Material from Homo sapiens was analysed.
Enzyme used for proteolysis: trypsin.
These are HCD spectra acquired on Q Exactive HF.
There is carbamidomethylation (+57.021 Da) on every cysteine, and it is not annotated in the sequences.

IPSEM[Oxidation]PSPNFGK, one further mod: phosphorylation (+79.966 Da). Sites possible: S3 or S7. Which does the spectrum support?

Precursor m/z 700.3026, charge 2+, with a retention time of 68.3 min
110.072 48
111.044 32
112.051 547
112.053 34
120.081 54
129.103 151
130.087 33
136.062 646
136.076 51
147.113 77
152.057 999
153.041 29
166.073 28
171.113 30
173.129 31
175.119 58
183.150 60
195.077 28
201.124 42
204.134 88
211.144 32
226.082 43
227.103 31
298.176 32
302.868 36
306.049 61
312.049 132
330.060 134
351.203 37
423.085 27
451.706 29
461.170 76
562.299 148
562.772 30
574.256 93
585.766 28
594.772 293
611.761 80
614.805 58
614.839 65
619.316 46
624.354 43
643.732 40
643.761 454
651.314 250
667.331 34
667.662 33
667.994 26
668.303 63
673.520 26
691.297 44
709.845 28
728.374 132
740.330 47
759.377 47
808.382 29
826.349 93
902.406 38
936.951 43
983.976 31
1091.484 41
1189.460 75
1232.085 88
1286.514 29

Placement on S7 fits b3+ at 298.176, b5+ at 574.256 and y7+ at 826.349; placement on S3 does not. The peptide is IPSEM[Oxidation]PS[Phospho]PNFGK, with the modification on S7.

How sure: 0.99
Peaks accounted for: 120.081 imm. F; 129.103 y1-H2O+; 130.087 y1-NH3+; 147.113 y1+; 183.150 a2+; 204.134 y2+; 211.144 b2+; 298.176 b3+; 351.203 y3+; 461.170 internal-PSEM[Oxidation]; 562.299 y5+; 574.256 b5+; 594.772 y11-H3PO4++; 611.761 y11-CH4SO++; 643.761 y11++; 651.314 prec-H3PO4++; 668.303 prec-CH4SO++; 691.297 prec-H2O++; 728.374 y7-H3PO4+; 740.330 b7-H3PO4+; 826.349 y7+; 1091.484 y10-H3PO4+; 1189.460 y10+; 1286.514 y11+